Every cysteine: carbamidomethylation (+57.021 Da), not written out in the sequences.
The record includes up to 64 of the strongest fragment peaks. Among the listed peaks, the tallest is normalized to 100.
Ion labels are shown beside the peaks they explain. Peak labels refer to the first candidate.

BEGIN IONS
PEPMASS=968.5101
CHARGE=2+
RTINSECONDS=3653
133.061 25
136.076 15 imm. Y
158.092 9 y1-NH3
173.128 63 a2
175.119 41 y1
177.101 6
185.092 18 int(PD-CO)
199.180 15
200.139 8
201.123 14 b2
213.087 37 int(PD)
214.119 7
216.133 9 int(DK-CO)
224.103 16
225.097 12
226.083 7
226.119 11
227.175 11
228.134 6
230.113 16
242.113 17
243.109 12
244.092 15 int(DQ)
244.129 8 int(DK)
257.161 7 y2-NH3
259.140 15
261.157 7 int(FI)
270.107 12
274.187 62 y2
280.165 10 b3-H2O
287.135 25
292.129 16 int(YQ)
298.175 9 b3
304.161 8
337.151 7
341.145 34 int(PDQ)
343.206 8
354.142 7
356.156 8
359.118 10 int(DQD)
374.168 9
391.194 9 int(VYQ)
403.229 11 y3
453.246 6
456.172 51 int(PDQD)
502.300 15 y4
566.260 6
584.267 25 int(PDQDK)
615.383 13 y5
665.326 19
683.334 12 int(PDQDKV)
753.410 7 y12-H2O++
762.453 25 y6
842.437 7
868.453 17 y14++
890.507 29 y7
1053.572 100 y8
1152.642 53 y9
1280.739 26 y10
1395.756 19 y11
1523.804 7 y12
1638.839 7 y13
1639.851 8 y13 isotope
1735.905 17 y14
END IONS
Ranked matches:
  SIPDQDKVYQFIVEVR: very strong
Explained intensity: 73% | Bond coverage: 14 of 15 | Precursor neutral mass: 1935.006 Da | Residues the ladder does not order: S1-I2

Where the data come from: enzyme=trypsin. Peptides were fragmented with HCD.